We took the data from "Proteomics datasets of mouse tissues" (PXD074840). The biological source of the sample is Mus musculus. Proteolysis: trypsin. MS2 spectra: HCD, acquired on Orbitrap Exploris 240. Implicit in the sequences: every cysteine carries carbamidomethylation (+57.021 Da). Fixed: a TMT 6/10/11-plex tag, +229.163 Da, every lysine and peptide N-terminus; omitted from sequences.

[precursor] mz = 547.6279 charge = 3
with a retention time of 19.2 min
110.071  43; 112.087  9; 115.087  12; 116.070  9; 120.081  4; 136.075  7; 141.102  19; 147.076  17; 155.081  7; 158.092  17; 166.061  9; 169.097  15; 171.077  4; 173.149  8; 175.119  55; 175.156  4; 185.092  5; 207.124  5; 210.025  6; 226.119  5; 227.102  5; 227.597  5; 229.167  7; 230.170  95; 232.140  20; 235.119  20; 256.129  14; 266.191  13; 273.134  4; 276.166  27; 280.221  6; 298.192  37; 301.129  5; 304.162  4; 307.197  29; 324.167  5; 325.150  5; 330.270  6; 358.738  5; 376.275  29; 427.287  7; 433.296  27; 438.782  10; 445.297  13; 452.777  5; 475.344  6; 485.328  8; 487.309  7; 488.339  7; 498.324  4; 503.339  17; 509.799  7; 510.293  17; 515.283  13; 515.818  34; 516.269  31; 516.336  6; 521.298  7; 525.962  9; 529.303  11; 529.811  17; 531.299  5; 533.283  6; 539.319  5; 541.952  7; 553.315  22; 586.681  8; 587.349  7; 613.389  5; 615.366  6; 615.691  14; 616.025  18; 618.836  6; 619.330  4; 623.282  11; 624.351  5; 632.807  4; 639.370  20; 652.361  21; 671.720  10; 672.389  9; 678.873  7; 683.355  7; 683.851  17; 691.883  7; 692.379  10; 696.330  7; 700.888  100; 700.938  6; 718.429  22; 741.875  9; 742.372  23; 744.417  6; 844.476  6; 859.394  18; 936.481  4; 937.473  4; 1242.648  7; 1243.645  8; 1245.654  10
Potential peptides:
1. KESTNSMETR	0.90
Elemental formula: C61[13C]8H119N17[15N]2O24S | Precursor error: +0.8 ppm | Share of listed intensity explained: 20% | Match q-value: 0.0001 | Measured neutral mass: 1639.862 Da
Fragment assignments:
  112.087 immonium R-NH3
  158.092 y1-NH3
  175.119 y1
  230.170 intact tag
  276.166 y2
  358.738 b2^2
  452.777 b4^2
  509.799 b5^2
  541.952 precursor-NH3^3
  553.315 b6^2
  618.836 b7^2
  623.282 y5
  683.355 b8^2